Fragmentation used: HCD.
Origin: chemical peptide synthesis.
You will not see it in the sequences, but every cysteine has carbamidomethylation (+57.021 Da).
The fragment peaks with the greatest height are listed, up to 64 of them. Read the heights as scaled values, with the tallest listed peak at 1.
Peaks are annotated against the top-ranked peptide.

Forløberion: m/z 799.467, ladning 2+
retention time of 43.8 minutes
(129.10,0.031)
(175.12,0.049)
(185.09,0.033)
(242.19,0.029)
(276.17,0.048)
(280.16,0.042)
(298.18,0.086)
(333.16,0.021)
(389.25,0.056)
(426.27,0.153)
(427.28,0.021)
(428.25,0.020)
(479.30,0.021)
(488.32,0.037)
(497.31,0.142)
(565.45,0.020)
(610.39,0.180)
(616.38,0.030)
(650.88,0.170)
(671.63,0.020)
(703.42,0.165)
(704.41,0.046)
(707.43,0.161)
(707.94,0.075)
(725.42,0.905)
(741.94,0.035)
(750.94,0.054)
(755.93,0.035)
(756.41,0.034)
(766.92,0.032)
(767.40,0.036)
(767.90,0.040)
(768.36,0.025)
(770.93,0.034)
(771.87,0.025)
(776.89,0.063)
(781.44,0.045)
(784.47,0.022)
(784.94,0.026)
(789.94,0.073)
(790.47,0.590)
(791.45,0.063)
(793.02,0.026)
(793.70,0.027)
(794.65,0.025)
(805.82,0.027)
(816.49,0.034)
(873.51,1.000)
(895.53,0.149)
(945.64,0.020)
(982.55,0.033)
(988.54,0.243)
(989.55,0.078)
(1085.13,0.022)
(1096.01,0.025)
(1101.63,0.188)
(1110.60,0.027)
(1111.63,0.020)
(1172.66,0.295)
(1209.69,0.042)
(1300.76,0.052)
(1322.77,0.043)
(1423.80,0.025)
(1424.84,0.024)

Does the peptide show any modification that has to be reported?
Modifications to report: none.

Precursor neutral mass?
1596.919 Da, i.e. (m/z − 1.00728) × 2.

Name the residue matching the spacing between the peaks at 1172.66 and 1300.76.
The gap amounts to 128.10; the matching residue is lysine (K) at residue mass 128.09.

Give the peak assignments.
175.12 (y1) | 276.17 (y2) | 389.25 (y3) | 488.32 (y4) | 616.38 (y5) | 703.42 (y6) | 816.49 (y7) | 873.51 (y8) | 988.54 (y9) | 1101.63 (y10) | 1172.66 (y11) | 1300.76 (y12) | 650.88 (y12^2) | 707.43 (y13^2) | 750.94 (y14^2) | 185.09 (b2) | 298.18 (b3) | 426.27 (b4) | 497.31 (b5) | 610.39 (b6) | 725.42 (b7) | 895.53 (b9) | 982.55 (b10) | 1110.60 (b11) | 1209.69 (b12) | 1322.77 (b13) | 1423.80 (b14) | 741.94 (y14-H2O^2) | 280.16 (b3-H2O) | 479.30 (b5-H2O) | 790.47 (parent-H2O^2) | 242.19 (int(IK))

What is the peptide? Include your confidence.
PSIKALDGISQVLTR
P(correct): 99%

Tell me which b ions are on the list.
b2, b3, b4, b5, b6, b7, b9, b10, b11, b12, b13 and b14.

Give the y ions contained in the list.
y1, y2, y3, y4, y5, y6, y7, y8, y9, y10, y11, y12, y13 and y14.

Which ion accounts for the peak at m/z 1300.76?
The ion observed at m/z 1300.76 is y12. It represents the last 12 residues (KALDGISQVLTR), charge 1+.

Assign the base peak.
At m/z 873.51 the ion is y8, which denotes the last 8 residues (GISQVLTR), charge 1+.